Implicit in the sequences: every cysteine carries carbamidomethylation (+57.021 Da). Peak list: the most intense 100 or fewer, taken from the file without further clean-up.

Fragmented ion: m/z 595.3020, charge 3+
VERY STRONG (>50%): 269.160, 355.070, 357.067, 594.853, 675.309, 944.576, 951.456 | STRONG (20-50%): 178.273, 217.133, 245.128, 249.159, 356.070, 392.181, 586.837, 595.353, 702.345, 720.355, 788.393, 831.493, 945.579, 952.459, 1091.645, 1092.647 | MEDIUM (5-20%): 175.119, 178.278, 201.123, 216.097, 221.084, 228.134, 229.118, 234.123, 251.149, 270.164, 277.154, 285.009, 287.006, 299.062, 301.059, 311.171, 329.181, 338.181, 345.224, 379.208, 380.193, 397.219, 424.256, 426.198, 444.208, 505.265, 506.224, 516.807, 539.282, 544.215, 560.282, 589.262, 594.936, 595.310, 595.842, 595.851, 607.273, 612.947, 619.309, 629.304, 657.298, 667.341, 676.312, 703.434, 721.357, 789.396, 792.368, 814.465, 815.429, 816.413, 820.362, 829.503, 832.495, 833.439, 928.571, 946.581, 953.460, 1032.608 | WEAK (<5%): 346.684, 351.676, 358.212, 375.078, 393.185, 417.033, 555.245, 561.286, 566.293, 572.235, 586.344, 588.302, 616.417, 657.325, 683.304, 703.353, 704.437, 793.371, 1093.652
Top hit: IYDLNTIYIDYQHL - very high
PTMs: none | Molecular formula: C84H122N18O25 | Precursor mass error: +0.7 ppm | Share of listed intensity explained: 42% | Bonds covered: 11 of 13 | Protein match: DNA replication licensing factor MCM6 (MCM6, P53091) | Residues: 145-158 | Precursor neutral mass: 1782.884 Da | Termini: one end was not made by the enzyme
Fragment assignments:
a(2)	249.16
y(2)-H2O	251.15
y(2)	269.16
y(2) isotope	270.16
b(2)	277.15
internal LNT-H2O	311.17
internal LNT	329.18
y(3)-H2O	379.21
y(3)-NH3	380.19
b(3)	392.18
b(3) isotope	393.19
y(3)	397.22
internal DLNT	444.21
b(4)	505.27
internal YDLN	506.22
internal DYQH	544.22
internal YIDY	555.25
y(4)	560.28
y(4) isotope	561.29
b(5)	619.31
y(5)-H2O	657.30
y(5)	675.31
y(5) isotope	676.31
b(6)-H2O	702.35
b(6)-H2O isotope	703.35
b(6)	720.36
b(6) isotope	721.36
y(6)	788.39
y(6) isotope	789.40
b(7)-H2O	815.43
b(7)-NH3	816.41
b(7)	833.44
y(7)	951.46
y(7) isotope	952.46
y(7) 2nd isotope	953.46

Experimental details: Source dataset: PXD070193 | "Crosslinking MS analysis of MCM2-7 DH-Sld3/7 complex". Origin (species): Saccharomyces cerevisiae. The sample: run type: fraction series; material: purified MCM2-7 double hexamer-Sld3/Sld7 protein complex; treatment: BS3 crosslinking; dose: 5 mM BS3; extract: tryptic peptides, size exclusion enriched crosslinked peptides; fraction: SEC fraction 10. The protease used was trypsin. The mass spectrometer was Orbitrap Fusion Lumos.